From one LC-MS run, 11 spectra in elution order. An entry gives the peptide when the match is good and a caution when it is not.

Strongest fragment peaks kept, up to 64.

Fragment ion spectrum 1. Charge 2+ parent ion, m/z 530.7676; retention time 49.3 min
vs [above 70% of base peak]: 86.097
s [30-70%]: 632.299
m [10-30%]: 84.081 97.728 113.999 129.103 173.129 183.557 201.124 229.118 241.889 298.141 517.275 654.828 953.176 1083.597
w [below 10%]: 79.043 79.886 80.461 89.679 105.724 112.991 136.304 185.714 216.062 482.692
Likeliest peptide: LDSIDSPTGR
Certainty: fairly confident, 90%
Intensity explained: 47% | Residues the ladder does not order: L1-D2, S3-I4, S6-R10
Annotated peaks: imm. L/I 86.097 | a2 201.124 | b2 229.118 | b3-H2O 298.141 | y5 517.275 | y6 632.299

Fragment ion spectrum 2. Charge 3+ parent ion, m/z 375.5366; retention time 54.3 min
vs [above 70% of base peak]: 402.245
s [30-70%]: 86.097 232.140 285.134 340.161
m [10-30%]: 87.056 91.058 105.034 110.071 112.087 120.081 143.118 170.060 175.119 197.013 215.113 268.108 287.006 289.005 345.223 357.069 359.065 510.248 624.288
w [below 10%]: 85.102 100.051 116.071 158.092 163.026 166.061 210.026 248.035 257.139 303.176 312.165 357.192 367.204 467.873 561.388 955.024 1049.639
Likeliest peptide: FHPGANVGIGR
Certainty: confident, 99%
Intensity explained: 62% | Residues the ladder does not order: F1-H2, P3-A5
Annotated peaks: imm. L/I 86.097 | imm. N 87.056 | imm. H 110.071 | imm. R-NH3 112.087 | imm. F 120.081 | y1-NH3 158.092 | y1 175.119 | y2-NH3 215.113 | y2 232.140 | a2 257.139 | b2 285.134 | int PGAN 340.161 | y3 345.223 | y4 402.245 | b5 510.248 | b6 624.288

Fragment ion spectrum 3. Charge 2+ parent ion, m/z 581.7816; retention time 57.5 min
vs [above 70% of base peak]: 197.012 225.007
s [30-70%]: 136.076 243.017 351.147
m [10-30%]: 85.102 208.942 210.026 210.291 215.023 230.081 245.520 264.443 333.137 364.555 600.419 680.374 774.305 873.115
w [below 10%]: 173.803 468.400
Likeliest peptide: ATYM(+15.99)YQTIR
Certainty: fairly confident, 90%
Intensity explained: 16% | Residues the ladder does not order: A1-M4, Y5-Q6, T7-R9
Annotated peaks: imm. Y 136.076 | y5 680.374 | b6 774.305

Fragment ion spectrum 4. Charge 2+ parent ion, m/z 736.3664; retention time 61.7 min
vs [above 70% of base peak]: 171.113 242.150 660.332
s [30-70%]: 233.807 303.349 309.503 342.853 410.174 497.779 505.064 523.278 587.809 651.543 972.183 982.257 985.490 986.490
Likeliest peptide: GIAMNPIDHPHGGR
Certainty: fairly confident, 90%
Intensity explained: 51% | Residues the ladder does not order: G1-I2, M4-N5, P6-D8, P10-R14
Annotated peaks: b2 171.113 | b3 242.150 | y5 523.278 | y6 660.332 | y9 985.490 | y9 isotope 986.490

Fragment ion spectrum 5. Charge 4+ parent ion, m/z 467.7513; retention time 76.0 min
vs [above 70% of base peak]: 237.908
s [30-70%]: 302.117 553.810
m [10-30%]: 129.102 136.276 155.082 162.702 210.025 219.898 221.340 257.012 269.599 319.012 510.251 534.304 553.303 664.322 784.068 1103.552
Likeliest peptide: HFGPAPGVPGSTTKPYVR
Certainty: tentative, 60%
Alternative assignments: something unlisted (tentative, 40%)
Annotated peaks: b5 510.251 | y4 534.304 | y10 2+ 553.303 | b7 664.322

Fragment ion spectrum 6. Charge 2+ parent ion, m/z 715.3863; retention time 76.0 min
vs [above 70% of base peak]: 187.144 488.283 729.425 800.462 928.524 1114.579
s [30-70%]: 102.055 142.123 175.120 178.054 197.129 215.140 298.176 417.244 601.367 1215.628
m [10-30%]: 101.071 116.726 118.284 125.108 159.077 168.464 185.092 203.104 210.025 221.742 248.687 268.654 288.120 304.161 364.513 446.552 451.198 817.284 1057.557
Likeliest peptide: LTTGEQAQLALER
Certainty: confident, 99%
Intensity explained: 80% | Residues the ladder does not order: L1-T2
Annotated peaks: imm. Q 101.071 | imm. E 102.055 | int TG 159.077 | y1 175.120 | int TT-H2O 185.092 | a2 187.144 | b2-H2O 197.129 | int TT 203.104 | b2 215.140 | int TGE 288.120 | b3-H2O 298.176 | y2 304.161 | y3 417.244 | y4 488.283 | y5 601.367 | y6 729.425 | y7 800.462 | y8 928.524 | y9 1057.557 | y10 1114.579 | y11 1215.628

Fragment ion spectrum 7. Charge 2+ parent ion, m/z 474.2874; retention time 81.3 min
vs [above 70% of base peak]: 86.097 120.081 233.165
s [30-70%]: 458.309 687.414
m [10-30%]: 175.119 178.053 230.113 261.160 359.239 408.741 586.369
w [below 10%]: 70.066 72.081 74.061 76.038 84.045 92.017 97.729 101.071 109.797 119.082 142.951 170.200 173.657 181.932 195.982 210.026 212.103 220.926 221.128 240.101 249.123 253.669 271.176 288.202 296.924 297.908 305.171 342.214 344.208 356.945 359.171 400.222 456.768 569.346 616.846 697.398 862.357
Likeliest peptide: LFTQVALR
Certainty: confident, 99%
Intensity explained: 82% | Residues the ladder does not order: L1-F2
Annotated peaks: imm. V 72.081 | imm. T 74.061 | imm. Q-NH3 84.045 | imm. L/I 86.097 | imm. Q 101.071 | imm. F 120.081 | y1 175.119 | int TQ-H2O 212.103 | int FT-CO 221.128 | int TQ 230.113 | a2 233.165 | int FT 249.123 | b2 261.160 | y2-NH3 271.176 | y2 288.202 | y3-NH3 342.214 | y6 2+ 344.208 | y3 359.239 | y7-H2O 2+ 408.741 | y4 458.309 | y5-NH3 569.346 | y5 586.369 | y6 687.414

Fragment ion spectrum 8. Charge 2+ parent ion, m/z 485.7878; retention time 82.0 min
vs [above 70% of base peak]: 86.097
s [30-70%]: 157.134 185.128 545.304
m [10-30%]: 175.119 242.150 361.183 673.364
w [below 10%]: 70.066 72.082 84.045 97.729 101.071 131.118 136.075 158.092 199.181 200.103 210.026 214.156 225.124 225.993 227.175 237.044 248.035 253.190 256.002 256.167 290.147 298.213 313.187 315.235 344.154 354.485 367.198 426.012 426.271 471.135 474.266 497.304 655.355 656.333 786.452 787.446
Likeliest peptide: ALLQAIADR
Certainty: confident, 99%
Intensity explained: 90% | Residues the ladder does not order: A1-L2
Annotated peaks: imm. Q-NH3 84.045 | imm. L/I 86.097 | imm. Q 101.071 | a2 157.134 | y1-NH3 158.092 | y1 175.119 | b2 185.128 | int LL-CO 199.181 | int QA 200.103 | int LQ-CO 214.156 | int LL 227.175 | int LQ 242.150 | int AIA 256.167 | y2 290.147 | b3 298.213 | int LQA 313.187 | y3-NH3 344.154 | y3 361.183 | b4 426.271 | y4 474.266 | b5 497.304 | y5 545.304 | y6-H2O 655.355 | y6-NH3 656.333 | y6 673.364 | y7 786.452

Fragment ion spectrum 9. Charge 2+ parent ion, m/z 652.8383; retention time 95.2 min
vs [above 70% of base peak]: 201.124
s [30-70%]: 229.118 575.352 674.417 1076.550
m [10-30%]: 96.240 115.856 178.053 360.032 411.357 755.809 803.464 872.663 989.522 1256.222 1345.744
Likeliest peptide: DLSDAEVSTVIR
Certainty: fairly confident, 90%
Intensity explained: 63% | Residues the ladder does not order: D1-L2, D4-A5, S8-R12
Annotated peaks: a2 201.124 | b2 229.118 | y5 575.352 | y6 674.417 | y7 803.464 | y9 989.522 | y10 1076.550

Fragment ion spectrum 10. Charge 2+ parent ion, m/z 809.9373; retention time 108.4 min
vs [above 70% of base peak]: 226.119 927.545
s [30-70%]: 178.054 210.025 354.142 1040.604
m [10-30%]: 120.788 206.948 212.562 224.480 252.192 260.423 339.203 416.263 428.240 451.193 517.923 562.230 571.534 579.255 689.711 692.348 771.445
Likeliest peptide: (-17.03)-QQNPQLGVQQVLQR
Certainty: fairly confident, 90%
Intensity explained: 65% | Residues the ladder does not order: Q1-N3, G7-V8, Q9-V11, L12-R14
Annotated peaks: int PQ 226.119 | int PQL 339.203 | b3 354.142 | y3 416.263 | b4 451.193 | b5-NH3 562.230 | b5 579.255 | b6 692.348 | y6 771.445 | y8 927.545 | y9 1040.604

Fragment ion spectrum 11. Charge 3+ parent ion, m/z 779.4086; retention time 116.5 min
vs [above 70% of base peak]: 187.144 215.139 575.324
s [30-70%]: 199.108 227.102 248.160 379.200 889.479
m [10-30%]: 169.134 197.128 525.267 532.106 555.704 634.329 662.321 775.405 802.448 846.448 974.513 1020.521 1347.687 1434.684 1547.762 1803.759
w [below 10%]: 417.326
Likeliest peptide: ITPEINAHLAQQMSNLPVMTK
Certainty: fairly confident, 90%
Intensity explained: 76% | Residues the ladder does not order: I1-T2, P3-Q12, N15-L16, P17-V18, T20-K21
Annotated peaks: a2 187.144 | b2-H2O 197.128 | int TP 199.108 | b2 215.139 | int PE 227.102 | y2 248.160 | y3 379.200 | int PEINA 525.267 | y5 575.324 | int PEINAH 662.321 | y7 802.448 | y8 889.479 | y9 1020.521

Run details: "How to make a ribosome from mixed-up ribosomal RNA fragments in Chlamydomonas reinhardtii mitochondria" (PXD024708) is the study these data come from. The sample under study is from Chlamydomonas reinhardtii. The peptides result from digestion with trypsin. Data acquired on Q Exactive.